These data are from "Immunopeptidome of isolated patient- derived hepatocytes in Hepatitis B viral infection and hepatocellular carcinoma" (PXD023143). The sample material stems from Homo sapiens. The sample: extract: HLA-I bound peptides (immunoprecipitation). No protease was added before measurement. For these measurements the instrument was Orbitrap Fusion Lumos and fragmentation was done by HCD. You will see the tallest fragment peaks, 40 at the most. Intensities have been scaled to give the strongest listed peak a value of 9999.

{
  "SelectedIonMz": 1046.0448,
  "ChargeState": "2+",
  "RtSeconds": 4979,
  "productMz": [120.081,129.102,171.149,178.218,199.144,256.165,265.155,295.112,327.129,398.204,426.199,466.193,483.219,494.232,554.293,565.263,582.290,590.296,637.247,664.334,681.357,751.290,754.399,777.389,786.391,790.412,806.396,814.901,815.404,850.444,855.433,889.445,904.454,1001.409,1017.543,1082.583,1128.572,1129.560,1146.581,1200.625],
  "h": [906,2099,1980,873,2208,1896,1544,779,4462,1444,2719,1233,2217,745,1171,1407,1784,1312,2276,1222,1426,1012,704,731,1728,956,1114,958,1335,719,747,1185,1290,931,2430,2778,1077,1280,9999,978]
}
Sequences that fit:
1. SGLKGM[Oxidation]SLNLEPDNVGVVVF - high, 90%
Elemental formula: C92H151N23O30S
Calculated monoisotopic mass: 2090.0718 Da
Error: +1.6 ppm
Bonds covered: 8 of 19
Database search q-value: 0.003
Protein's organism: Homo sapiens
Neutral mass: 2090.075 Da
Assignments:
| m/z | ion |
|---|---|
| 120.081 | F immonium |
| 256.165 | int. VGV |
| 265.155 | y2 |
| 327.129 | int. PDN |
| 426.199 | int. PDNV |
| 483.219 | int. PDNVG |
| 582.290 | int. PDNVGV |
| 590.296 | b6 |
| 777.389 | b15-H2O++ |
| 786.391 | b15++ |
| 790.412 | b8 |
| 814.901 | b16++ |
| 815.404 | b16++ M+1 |
| 855.433 | b17-H2O++ |
| 904.454 | b9 |
| 1017.543 | b10 |
| 1082.583 | b11-CH4SO |
| 1128.572 | b11-H2O |
| 1129.560 | b11-NH3 |
| 1146.581 | b11 |